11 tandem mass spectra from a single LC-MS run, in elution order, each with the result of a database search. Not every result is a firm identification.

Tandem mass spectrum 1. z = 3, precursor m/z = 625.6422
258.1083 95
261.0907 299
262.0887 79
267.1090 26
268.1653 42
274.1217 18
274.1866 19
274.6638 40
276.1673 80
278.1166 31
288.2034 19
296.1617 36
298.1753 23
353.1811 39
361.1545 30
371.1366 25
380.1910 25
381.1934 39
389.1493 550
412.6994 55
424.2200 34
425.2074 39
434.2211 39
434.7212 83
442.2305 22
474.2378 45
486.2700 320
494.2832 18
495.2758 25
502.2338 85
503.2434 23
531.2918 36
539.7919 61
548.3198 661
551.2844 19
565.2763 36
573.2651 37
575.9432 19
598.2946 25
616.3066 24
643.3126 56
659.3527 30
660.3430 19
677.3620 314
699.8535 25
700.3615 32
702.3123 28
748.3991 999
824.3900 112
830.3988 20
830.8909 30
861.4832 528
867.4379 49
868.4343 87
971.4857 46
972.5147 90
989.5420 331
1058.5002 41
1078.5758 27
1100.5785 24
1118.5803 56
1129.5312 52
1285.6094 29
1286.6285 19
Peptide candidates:
#1 LTTC(+57.02)IGVASFPEHAQDK isolated at M+1 [85%]
Elemental formula: C81H128N22O27S | Bonds covered: 7 of 16 | Protein's organism: Myxococcus xanthus | Precursor neutral mass: 1873.905 Da (M+1 peak)
Assignments: 824.3900 [y7], 643.3126 [y12²⁺], 412.6994 [y7²⁺], 1129.5312 [y10], 1058.5002 [y9], 565.2763 [y10²⁺], 700.3615 [y13²⁺ M+1], 1285.6094 [y12], 598.2946 [y5], 699.8535 [y13²⁺], 298.1753 [b3-H2O], 830.3988 [y15²⁺]

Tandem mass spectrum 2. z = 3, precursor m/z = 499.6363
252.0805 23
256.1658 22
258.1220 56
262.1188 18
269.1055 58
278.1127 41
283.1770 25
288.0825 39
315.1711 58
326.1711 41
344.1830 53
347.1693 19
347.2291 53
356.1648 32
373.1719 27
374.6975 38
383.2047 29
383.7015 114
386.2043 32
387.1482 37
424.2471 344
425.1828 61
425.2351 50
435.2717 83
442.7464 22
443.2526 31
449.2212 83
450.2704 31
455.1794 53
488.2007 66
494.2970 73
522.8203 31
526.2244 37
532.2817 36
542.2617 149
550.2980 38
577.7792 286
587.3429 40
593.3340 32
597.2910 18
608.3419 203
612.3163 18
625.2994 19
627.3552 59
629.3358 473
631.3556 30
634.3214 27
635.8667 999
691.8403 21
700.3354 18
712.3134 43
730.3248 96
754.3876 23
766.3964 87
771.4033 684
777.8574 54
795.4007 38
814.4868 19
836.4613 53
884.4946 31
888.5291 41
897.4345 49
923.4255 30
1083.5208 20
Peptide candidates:
#1 LIPERPIKDIFR [99%]
Elemental formula: C70H117N19O17 | Precursor error: -0.3 ppm | Bonds covered: 6 of 11 | Protein's organism: Myxococcus xanthus | Precursor neutral mass: 1495.887 Da | Cleavage: one end was not made by the enzyme
Assignments: 635.8667 [y10²⁺], 424.2471 [y10³⁺], 435.2717 [y3], 627.3552 [y10-NH3²⁺], 888.5291 [y7], 587.3429 [y9²⁺], 550.2980 [y4], 522.8203 [y8²⁺], 383.2047 [internal PER]

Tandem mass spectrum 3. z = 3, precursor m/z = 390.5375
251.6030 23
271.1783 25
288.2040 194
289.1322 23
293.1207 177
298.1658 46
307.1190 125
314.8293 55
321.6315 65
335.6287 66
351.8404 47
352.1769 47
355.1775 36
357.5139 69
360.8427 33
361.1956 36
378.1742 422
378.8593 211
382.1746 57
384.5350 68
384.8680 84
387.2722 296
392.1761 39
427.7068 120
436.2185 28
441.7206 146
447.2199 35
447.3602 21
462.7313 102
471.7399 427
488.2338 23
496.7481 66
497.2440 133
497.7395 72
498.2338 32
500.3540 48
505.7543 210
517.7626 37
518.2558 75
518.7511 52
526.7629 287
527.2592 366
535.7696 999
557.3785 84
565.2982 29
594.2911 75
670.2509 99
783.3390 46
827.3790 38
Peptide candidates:
#1 VQAFEGIVIR, carrying a calcium ion in place of two protons (+37.947 Da) at an undetermined site [90%]
Protein's organism: Myxococcus xanthus | Precursor neutral mass: 1168.591 Da
Assignments: 535.7696 [y9²⁺], 471.7399 [y8²⁺], 527.2592 [y9-NH3²⁺], 387.2722 [y3], 526.7629 [y9-H2O²⁺], 288.2040 [y2], 427.7068 [y7-NH3²⁺], 462.7313 [y8-H2O²⁺], 670.2509 [b6], 557.3785 [y5], 384.8680 [p-H2O³⁺ M+1], 357.5139 [y9³⁺], 384.5350 [p-H2O³⁺], 314.8293 [y8³⁺], 500.3540 [y4], 783.3390 [b7], 436.2185 [y7²⁺], 271.1783 [a3]

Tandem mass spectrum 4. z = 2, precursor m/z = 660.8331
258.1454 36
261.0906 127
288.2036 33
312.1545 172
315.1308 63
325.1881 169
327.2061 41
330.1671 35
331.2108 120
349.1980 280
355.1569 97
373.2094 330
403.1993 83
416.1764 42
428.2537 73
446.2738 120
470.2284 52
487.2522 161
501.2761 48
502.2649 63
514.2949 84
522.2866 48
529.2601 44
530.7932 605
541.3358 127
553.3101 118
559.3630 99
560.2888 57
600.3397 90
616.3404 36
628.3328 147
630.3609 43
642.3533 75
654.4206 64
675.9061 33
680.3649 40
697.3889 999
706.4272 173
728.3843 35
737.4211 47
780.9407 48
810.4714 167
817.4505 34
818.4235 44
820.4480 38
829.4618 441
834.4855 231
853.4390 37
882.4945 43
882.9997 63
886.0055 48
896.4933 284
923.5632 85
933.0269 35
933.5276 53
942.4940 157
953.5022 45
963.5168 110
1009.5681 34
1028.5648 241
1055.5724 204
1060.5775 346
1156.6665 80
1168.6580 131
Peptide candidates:
#1 MEPEQFITAVR [99%]
Elemental formula: C58H93N15O18S | Precursor error: -2.1 ppm | Bonds covered: 6 of 10 | Protein's organism: Myxococcus xanthus | Precursor neutral mass: 1319.652 Da | Cleavage: one end was not made by the enzyme
Assignments: 530.7932 [y9²⁺], 1060.5775 [y9], 834.4855 [y7], 706.4272 [y6], 261.0906 [b2], 446.2738 [y4], 963.5168 [y8], 559.3630 [y5], 522.2866 [y9-NH3²⁺], 817.4505 [y7-NH3]

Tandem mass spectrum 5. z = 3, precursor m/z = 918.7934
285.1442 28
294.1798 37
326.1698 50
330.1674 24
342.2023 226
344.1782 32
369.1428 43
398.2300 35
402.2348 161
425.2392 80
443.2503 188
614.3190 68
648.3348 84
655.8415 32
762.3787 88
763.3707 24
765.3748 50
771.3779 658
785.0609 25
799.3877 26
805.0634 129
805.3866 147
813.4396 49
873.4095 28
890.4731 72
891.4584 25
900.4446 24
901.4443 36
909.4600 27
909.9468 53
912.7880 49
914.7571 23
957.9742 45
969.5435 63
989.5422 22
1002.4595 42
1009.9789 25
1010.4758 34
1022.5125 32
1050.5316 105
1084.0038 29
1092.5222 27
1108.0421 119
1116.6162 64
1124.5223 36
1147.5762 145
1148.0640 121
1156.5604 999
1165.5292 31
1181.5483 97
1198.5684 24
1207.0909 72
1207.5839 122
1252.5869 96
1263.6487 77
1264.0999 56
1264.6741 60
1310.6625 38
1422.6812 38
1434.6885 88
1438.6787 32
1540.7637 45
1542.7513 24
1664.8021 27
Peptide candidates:
#1 VELTPN(+0.98)GQFNITEYGTVKNPEQFK [95%]
Elemental formula: C124H188N30O41 | Precursor error: +1.3 ppm | Bonds covered: 14 of 23 | Protein's organism: Myxococcus xanthus | Precursor neutral mass: 2753.358 Da
Assignments: 1156.5604 [y20²⁺], 342.2023 [b3], 443.2503 [b4], 1147.5762 [y20-H2O²⁺], 805.0634 [y21³⁺], 1207.5839 [y21²⁺ M+1], 1148.0640 [y20-NH3²⁺], 1108.0421 [y19²⁺], 1050.5316 [y18²⁺], 762.3787 [y6], 648.3348 [y5], 425.2392 [b4-H2O], 1263.6487 [y22²⁺], 890.4731 [y7], 1207.0909 [y21²⁺], 912.7880 [p-H2O³⁺], 957.9742 [y16²⁺], 1540.7637 [y13], 1422.6812 [y12-NH3], 1310.6625 [y11], 294.1798 [y2], 655.8415 [y11²⁺], 1664.8021 [b15], 1198.5684 [y21-NH3²⁺], 989.5422 [y8]

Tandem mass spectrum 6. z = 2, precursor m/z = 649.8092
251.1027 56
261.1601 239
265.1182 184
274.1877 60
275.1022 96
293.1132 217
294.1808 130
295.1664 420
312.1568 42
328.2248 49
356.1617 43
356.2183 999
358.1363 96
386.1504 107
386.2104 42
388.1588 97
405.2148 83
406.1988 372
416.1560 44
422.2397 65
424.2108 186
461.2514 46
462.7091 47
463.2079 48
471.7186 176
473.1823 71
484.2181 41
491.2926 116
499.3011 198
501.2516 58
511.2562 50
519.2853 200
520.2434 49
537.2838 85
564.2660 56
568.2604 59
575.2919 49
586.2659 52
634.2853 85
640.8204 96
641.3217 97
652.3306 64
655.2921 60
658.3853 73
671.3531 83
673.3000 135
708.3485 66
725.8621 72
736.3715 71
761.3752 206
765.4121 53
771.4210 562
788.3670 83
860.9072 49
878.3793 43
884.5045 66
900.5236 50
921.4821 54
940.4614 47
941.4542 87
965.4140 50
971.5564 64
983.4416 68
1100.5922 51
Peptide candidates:
#1 LFYSPGAC(+57.02)SLSP [75%]
Precursor neutral mass: 1297.604 Da
Assignments: 261.1601 [b2], 673.3000 [y7-H2O], 634.2853 [y6], 788.3670 [y8], 736.3715 [b7], 983.4416 [b9], 965.4140 [b9-H2O], 511.2562 [b4], 878.3793 [b8-H2O]

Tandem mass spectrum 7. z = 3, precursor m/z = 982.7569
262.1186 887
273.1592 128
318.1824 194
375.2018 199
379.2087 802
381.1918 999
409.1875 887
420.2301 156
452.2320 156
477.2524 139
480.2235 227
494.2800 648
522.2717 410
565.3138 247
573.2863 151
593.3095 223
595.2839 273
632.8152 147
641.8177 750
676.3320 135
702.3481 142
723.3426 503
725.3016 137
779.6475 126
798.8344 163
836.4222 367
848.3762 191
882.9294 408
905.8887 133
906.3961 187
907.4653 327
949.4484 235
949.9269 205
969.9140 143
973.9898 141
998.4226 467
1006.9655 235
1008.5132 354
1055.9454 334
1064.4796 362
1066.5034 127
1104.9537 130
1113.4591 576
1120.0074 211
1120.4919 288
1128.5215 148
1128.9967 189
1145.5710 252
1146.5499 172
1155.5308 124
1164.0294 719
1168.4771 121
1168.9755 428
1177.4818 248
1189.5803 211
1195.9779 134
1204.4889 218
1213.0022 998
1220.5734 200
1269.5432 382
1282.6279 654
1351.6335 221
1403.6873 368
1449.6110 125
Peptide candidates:
#1 GFGFIAQDNGEDVFC(+47.98)HHTAINMDGFR [35%]
Precursor neutral mass: 2945.249 Da
Assignments: 381.1918 [a4], 1213.0022 [y21²⁺], 409.1875 [b4], 262.1186 [b3], 379.2087 [y3], 494.2800 [a5], 1113.4591 [y19²⁺], 1168.9755 [y20-NH3²⁺], 522.2717 [b5], 1269.5432 [y22²⁺], 1055.9454 [y18²⁺], 1177.4818 [y20²⁺], 565.3138 [a6], 593.3095 [b6], 1204.4889 [y21-NH3²⁺], 318.1824 [internal GFI], 848.3762 [y14²⁺], 906.3961 [y15²⁺ M+1], 798.8344 [y13²⁺], 725.3016 [y12²⁺], 905.8887 [y15²⁺], 1449.6110 [y12], 1168.4771 [y20-H2O²⁺]

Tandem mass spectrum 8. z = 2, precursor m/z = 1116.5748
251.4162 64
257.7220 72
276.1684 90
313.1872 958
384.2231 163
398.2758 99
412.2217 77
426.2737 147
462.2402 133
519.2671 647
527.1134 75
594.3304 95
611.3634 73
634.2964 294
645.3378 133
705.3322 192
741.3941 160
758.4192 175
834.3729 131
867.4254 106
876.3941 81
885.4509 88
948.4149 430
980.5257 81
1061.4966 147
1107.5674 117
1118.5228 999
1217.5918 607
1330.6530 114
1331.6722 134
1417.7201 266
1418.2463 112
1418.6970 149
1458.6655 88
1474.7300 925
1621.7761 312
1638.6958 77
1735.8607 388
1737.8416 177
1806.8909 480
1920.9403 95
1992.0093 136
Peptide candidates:
#1 LQAIANFGSIVGINEAN(+0.98)GWTR [99%]
Elemental formula: C99H154N28O31 | Precursor error: +0.7 ppm | Bonds covered: 17 of 20 | Protein's organism: Myxococcus xanthus | Precursor neutral mass: 2231.135 Da
Assignments: 1118.5228 [y10], 313.1872 [b3], 1474.7300 [y14], 519.2671 [y4], 1217.5918 [y11], 1806.8909 [y17], 948.4149 [y8], 1735.8607 [y16], 1621.7761 [y15], 634.2964 [y5], 1417.7201 [y13], 705.3322 [y6], 758.4192 [b7], 384.2231 [internal QAIA], 741.3941 [b7-NH3], 1061.4966 [y9], 426.2737 [b4], 462.2402 [y3], 834.3729 [y7], 1107.5674 [p-H2O²⁺], 1330.6530 [y12], 398.2758 [a4], 594.3304 [b6-NH3], 276.1684 [y2], 885.4509 [b9-NH3]

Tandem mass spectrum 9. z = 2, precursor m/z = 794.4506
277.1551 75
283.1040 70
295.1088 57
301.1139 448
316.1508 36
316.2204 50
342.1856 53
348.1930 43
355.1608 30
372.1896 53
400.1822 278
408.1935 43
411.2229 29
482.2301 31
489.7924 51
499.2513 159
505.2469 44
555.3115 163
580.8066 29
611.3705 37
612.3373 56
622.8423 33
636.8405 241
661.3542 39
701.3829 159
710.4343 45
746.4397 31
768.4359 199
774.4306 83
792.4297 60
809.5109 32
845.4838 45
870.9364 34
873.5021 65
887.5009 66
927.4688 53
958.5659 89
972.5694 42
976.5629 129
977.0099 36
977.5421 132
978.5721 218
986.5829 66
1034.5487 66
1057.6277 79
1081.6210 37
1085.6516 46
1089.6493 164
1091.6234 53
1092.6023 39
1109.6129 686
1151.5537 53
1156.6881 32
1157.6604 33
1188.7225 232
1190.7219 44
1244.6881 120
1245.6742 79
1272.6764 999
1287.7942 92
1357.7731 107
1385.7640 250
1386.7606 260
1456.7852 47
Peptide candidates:
#1 DGQVVIRPIMYIAL [99%]
Elemental formula: C73H122N18O19S | Precursor error: +0.8 ppm | Bonds covered: 10 of 13 | Protein's organism: Myxococcus xanthus | Precursor neutral mass: 1586.887 Da | Cleavage: one end was not made by the enzyme
Assignments: 1272.6764 [b11], 1109.6129 [b10], 301.1139 [b3], 400.1822 [b4], 1386.7606 [b12 M+1], 1385.7640 [b12], 636.8405 [b11²⁺], 1188.7225 [y10], 978.5721 [b9], 768.4359 [b7], 1089.6493 [y9], 555.3115 [b10²⁺], 499.2513 [b5], 976.5629 [y8], 1244.6881 [a11], 1357.7731 [a12], 1287.7942 [y11], 277.1551 [internal YI], 283.1040 [b3-H2O], 295.1088 [internal MY], 612.3373 [b6], 372.1896 [a4], 342.1856 [internal PIM], 489.7924 [b9²⁺], 316.2204 [y3], 1456.7852 [b13], 505.2469 [internal PIMY], 408.1935 [internal IMY], 348.1930 [internal YIA], 1081.6210 [a10], 482.2301 [b5-NH3]

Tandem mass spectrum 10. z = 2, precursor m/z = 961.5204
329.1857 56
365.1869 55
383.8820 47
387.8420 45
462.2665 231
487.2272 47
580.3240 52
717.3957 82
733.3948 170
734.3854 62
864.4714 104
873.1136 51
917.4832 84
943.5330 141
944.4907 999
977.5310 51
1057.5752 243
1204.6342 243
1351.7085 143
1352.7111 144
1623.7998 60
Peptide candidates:
#1 ALLGSQFFIPNPASLMSK isolated at M+1 [90%]
Elemental formula: C89H141N21O24S | Bonds covered: 6 of 17 | Protein's organism: Myxococcus xanthus | Precursor neutral mass: 1921.026 Da (M+1 peak)
Assignments: 944.4907 [y9], 1204.6342 [y11], 1057.5752 [y10], 733.3948 [y7], 1352.7111 [y12 M+1], 1351.7085 [y12], 864.4714 [b8], 717.3957 [b7], 365.1869 [y3]

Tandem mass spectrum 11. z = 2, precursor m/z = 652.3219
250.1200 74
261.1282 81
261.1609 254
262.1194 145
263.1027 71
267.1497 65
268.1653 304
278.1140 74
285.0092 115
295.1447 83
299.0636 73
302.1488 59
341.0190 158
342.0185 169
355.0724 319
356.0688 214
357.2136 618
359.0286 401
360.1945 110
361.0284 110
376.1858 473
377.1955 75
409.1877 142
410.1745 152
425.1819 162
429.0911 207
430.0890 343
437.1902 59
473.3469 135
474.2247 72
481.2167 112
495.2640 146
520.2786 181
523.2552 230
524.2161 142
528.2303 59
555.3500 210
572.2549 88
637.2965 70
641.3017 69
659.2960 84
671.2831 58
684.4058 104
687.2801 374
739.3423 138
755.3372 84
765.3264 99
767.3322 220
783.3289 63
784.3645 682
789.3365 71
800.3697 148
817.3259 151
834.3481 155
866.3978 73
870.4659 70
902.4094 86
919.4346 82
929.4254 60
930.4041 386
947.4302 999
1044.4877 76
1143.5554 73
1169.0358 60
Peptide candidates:
#1 FIDFFNYPVAA [99%]
Elemental formula: C66H86N12O16 | Precursor error: +0.6 ppm | Bonds covered: 7 of 10 | Protein's organism: Myxococcus xanthus | Precursor neutral mass: 1302.629 Da | Cleavage: one end was not made by the enzyme
Assignments: 947.4302 [b7], 784.3645 [b6], 357.2136 [y4], 376.1858 [b3], 930.4041 [b7-NH3], 268.1653 [internal PVA], 261.1609 [b2], 523.2552 [b4], 767.3322 [b6-NH3], 520.2786 [y5], 425.1819 [internal FNY], 410.1745 [internal DFF], 495.2640 [a4], 524.2161 [internal DFFN], 409.1877 [internal FFN], 360.1945 [internal YPV], 572.2549 [internal FFNY], 919.4346 [a7], 1044.4877 [b8], 1143.5554 [b9], 929.4254 [b7-H2O]

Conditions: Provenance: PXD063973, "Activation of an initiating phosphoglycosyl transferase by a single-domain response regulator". Species sampled: Myxococcus xanthus DK 1622. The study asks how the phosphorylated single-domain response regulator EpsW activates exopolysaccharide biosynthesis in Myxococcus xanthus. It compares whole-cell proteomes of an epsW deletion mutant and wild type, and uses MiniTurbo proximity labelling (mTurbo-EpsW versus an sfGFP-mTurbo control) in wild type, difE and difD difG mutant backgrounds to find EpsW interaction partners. Sample conditions: strain: DK1622 background; material: cells. Enzymatic digestion was performed using trypsin. Setup: Orbitrap Exploris 480, HCD.